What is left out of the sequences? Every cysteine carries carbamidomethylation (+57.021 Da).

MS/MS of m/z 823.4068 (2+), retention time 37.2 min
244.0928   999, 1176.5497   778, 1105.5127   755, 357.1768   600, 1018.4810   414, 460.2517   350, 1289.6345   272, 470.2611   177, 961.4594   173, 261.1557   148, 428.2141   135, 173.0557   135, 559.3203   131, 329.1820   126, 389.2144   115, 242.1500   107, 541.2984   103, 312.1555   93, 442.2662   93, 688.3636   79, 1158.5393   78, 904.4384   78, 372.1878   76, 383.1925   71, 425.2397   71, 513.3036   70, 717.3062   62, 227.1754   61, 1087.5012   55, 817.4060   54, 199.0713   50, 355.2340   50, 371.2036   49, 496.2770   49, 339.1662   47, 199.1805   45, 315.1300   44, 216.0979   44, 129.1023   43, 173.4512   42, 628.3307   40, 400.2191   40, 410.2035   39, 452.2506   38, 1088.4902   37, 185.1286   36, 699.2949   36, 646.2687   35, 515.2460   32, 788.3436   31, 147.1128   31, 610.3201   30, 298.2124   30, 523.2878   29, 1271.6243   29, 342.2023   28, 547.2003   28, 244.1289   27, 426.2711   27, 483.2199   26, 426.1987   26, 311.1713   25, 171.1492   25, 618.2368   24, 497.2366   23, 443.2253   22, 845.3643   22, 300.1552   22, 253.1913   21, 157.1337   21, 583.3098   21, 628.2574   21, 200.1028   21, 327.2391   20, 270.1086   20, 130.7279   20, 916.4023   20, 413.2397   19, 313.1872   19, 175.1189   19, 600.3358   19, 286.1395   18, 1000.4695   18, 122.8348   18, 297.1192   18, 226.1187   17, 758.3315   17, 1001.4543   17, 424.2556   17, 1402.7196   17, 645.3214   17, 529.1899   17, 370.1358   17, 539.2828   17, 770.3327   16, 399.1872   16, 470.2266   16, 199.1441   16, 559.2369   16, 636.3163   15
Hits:
* DGALLASGGSEEVAQNK (prob. 99%)
PTMs: none
Error: +2.2 ppm
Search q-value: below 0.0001
Protein: Lipopolysaccharide export system ATP-binding protein LptB (lptB, A0AA86DZS0)
Protein positions: 211-227
Annotated peaks: 147.1128 -> y1; 261.1557 -> y2; 389.2144 -> y3; 460.2517 -> y4; 559.3203 -> y5; 688.3636 -> y6; 817.4060 -> y7; 904.4384 -> y8; 961.4594 -> y9; 1018.4810 -> y10; 1105.5127 -> y11; 1176.5497 -> y12; 1289.6345 -> y13; 645.3214 -> y13(2+); 1402.7196 -> y14; 173.0557 -> b2; 244.0928 -> b3; 357.1768 -> b4; 470.2611 -> b5; 541.2984 -> b6; 628.3307 -> b7; 1087.5012 -> b12; 129.1023 -> y1-18; 244.1289 -> y2-17; 371.2036 -> y3-18; 372.1878 -> y3-17; 443.2253 -> y4-17; 1000.4695 -> y10-18; 1001.4543 -> y10-17; 1088.4902 -> y11-17; 1158.5393 -> y12-18; 1271.6243 -> y13-18; 636.3163 -> y13-18(2+); 339.1662 -> b4-18; 452.2506 -> b5-18; 523.2878 -> b6-18; 610.3201 -> b7-18; 216.0979 -> a3; 329.1820 -> a4; 442.2662 -> a5; 513.3036 -> a6; 600.3358 -> a7; 157.1337 -> AL-28 internal; 185.1286 -> AL internal; 199.1805 -> LL-28 internal; 200.1028 -> AQ internal; 227.1754 -> LL internal; 242.1500 -> GAL internal; 298.2124 -> ALL internal; 300.1552 -> EVA internal; 355.2340 -> GALL internal; 428.2141 -> EVAQ internal

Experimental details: The study covers Sulfurospirillum multivorans and Sulfurospirillum cavolei NBRC 109482. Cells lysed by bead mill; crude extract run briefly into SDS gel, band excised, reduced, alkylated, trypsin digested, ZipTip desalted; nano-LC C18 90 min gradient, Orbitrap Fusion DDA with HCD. Experimental condition: material: cells; extract: crude extract, short SDS gel cleanup. The digestion used trypsin. Which instrument and fragmentation? Orbitrap Fusion and HCD.